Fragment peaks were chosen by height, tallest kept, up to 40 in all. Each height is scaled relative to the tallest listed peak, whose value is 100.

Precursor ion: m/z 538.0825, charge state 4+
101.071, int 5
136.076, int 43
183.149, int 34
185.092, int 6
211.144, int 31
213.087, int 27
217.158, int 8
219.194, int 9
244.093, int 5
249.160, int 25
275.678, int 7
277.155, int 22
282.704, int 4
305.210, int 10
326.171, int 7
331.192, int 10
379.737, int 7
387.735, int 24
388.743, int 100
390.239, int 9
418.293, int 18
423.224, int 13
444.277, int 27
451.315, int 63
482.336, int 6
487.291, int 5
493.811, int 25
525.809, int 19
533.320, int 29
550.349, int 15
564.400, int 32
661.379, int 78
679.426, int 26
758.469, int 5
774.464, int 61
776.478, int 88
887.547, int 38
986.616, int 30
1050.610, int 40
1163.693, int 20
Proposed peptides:
* [iTRAQ8plex]-LDQLIYIPLPDLK[iTRAQ8plex] - 99%
Modified residues: an iTRAQ 8-plex tag on the N-terminus and an iTRAQ 8-plex tag on K13; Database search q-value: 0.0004; Organism: Phaeodactylum tricornutum
Ions assigned:
101.071, int 5 <Q immonium>
136.076, int 43 <Y immonium>
183.149, int 34 <internal-IP-CO>
185.092, int 6 <internal-PD-CO>
211.144, int 31 <internal-IP>
213.087, int 27 <internal-PD>
217.158, int 8 <?>
219.194, int 9 <?>
244.093, int 5 <internal-DQ>
249.160, int 25 <internal-IY-CO>
275.678, int 7 <?>
277.155, int 22 <internal-IY>
282.704, int 4 <y2^2>
305.210, int 10 <cleaved tag>
326.171, int 7 <internal-LPD>
331.192, int 10 <?>
379.737, int 7 <y4-H2O^2>
387.735, int 24 <?>
388.743, int 100 <y4^2>
390.239, int 9 <internal-LIY>
418.293, int 18 <b1>
423.224, int 13 <internal-PLPD>
444.277, int 27 <?>
451.315, int 63 <y1>
482.336, int 6 <?>
487.291, int 5 <internal-IYIP>
493.811, int 25 <y6^2>
525.809, int 19 <?>
533.320, int 29 <b2>
550.349, int 15 <y7^2>
564.400, int 32 <y2>
661.379, int 78 <b3>
679.426, int 26 <y3>
758.469, int 5 <y4-H2O>
774.464, int 61 <b4>
776.478, int 88 <y4>
887.547, int 38 <b5>
986.616, int 30 <y6>
1050.610, int 40 <b6>
1163.693, int 20 <b7>

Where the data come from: The sample material stems from Phaeodactylum tricornutum. Sample conditions: material: cells. The proteins had been digested by trypsin. The mass spectrometer used for acquisition was LTQ Orbitrap Velos.